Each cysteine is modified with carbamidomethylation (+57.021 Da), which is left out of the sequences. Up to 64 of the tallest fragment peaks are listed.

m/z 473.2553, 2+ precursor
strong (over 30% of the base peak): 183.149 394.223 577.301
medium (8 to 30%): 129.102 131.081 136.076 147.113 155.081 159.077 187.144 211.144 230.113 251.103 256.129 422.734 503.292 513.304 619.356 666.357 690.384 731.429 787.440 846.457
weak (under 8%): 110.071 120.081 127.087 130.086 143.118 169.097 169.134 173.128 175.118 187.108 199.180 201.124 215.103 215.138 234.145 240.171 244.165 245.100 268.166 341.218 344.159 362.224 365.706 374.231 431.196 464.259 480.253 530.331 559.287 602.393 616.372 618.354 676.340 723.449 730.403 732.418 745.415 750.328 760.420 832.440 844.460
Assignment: TGPLPM[Oxidation]VSK
Conf.: 99%
Modifications: oxidation on M6
Molecular formula: C41H72N10O13S
Explained intensity: 62%
Bond coverage: 7 of 8
Order not shown by the fragments: M6-V7
Explained peaks:
- y1, 147.113
- y2, 234.145
- y4, 480.253
- y5, 577.301
- y6, 690.384
- y7, 787.440
- y7²⁺, 394.223
- y8, 844.460
- y8²⁺, 422.734
- b2, 159.077
- b3, 256.129
- y1-H2O, 129.102
- y1-NH3, 130.086
- y5-CH4SO, 513.304
- y5-H2O, 559.287
- y7-CH4SO²⁺, 362.224
- a2, 131.081
- GP-CO internal, 127.087
- GP internal, 155.081
- VS-H2O internal, 169.097
- PL-CO internal, 183.149
- VS internal, 187.108
- PL internal, 211.144
- GPL internal, 268.166
- PM[Oxidation]VS internal, 431.196

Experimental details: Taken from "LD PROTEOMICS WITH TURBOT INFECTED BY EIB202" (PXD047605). The sample derives from Scophthalmus maximus. Experimental condition: material: liver lipid droplets; time: 48 hours post-injection; treatment: PBS injection (control). The proteins had been digested by trypsin. Acquired on Q Exactive HF with HCD.